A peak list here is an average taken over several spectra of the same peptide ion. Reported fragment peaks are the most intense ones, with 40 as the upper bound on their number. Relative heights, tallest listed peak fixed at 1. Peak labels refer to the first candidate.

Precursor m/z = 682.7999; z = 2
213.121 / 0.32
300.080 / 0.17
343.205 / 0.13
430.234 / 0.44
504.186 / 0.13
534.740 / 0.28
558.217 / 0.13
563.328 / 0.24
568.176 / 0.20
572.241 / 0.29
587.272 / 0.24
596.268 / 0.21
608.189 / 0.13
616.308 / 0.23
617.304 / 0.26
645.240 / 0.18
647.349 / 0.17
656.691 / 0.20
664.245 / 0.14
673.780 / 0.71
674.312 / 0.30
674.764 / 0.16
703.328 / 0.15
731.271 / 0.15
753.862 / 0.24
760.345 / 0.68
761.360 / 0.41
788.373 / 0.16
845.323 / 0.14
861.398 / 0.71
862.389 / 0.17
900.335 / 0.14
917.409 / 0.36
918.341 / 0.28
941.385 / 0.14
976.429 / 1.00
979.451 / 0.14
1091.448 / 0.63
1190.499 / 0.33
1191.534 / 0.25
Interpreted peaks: {"y3": 343.205, "y4": 430.234, "y6": 616.308, "y7": 703.328, "y8": 760.345, "y9": 861.398, "y10": 976.429, "y11": 1091.448, "b5": 504.186, "b13": 1190.499, "b8-H2O": 731.271, "precursor-H2O++": 673.780, "y8 isotope": 761.360, "y9 isotope": 862.389}
Peptide candidates:
#1 SSVDDTGSADSPAR (prob. 99%)
Calculated monoisotopic mass: 1363.5852 Da
Cleavages seen: 9 of 13
Order taken from the database: S1-V3, A9-D10, P12-A13

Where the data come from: organism=Zea mays. The fragments were produced by CID.